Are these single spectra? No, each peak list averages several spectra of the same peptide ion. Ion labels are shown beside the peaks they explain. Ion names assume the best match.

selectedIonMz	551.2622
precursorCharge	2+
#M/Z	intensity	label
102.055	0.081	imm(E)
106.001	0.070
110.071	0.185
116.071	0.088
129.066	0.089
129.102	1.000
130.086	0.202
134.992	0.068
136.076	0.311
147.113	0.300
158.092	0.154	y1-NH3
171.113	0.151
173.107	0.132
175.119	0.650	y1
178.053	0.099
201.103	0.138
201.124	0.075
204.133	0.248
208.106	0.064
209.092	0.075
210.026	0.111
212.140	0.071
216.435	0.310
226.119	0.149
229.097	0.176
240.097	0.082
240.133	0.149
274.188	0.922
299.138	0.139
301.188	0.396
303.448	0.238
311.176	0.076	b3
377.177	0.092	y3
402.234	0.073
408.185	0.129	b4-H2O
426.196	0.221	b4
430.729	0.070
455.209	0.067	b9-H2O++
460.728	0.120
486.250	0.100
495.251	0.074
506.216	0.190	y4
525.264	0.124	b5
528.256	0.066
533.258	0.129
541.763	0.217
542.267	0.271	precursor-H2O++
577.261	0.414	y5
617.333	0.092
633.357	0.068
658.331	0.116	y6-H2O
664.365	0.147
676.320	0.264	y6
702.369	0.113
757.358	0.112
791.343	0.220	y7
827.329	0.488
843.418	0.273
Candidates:
1. Q[-17.0265]AKDVAESDR 99%
Modifications: cyclisation to pyroglutamate on Q1
Elemental formula: C44H72N14O19
Calculated monoisotopic mass: 1100.5098 Da
Matched intensity: 27%
Cleavages seen: 6 of 9
Source protein: Aconitate hydratase B (acnB, P36683)
Position in protein: 371-380
Taxon: Escherichia coli

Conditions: Organism: Escherichia coli. The data were collected using HCD fragmentation.